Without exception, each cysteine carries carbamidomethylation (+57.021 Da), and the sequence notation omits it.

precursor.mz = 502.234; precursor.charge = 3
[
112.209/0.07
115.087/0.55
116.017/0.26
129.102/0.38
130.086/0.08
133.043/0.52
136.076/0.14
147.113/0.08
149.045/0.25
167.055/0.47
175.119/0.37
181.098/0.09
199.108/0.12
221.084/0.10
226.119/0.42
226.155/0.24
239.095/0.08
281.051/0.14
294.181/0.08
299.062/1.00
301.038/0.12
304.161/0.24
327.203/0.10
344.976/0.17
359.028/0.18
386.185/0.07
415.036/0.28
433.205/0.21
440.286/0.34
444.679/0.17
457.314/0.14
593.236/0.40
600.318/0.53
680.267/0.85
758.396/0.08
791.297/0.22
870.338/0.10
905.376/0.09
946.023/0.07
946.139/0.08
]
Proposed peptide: KPTLCPQSCEER
ID confidence: confident
Modifications: only the fixed ones | Formula: C60H101N19O22S2 | Residues whose order the peaks leave open: K1-P2, P6-Q7
Peaks accounted for: 133.043 -> C(cam) immonium | 175.119 -> y1 | 226.155 -> b2 | 304.161 -> y2 | 327.203 -> b3 | 433.205 -> y3 | 440.286 -> b4 | 444.679 -> y7-NH3^2 | 593.236 -> y4 | 600.318 -> b5 | 680.267 -> y5 | 791.297 -> y6-NH3 | 905.376 -> y7

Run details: The sample was taken from Rattus norvegicus. CSF EVs isolated by size-exclusion columns, lysed in RIPA, chloroform/methanol precipitated, reduced, alkylated, trypsin digested, C18 desalted; nanoLC-MS/MS on Q Exactive HF-X with HCD, label-free quantitation, triplicate injections. Recorded for this sample: strain: Wistar; material: cerebrospinal fluid extracellular vesicles; extract: size-exclusion EV isolation, RIPA lysis, tryptic digest. The peptides come from proteins digested with trypsin. The measurements were made on Q Exactive HF-X.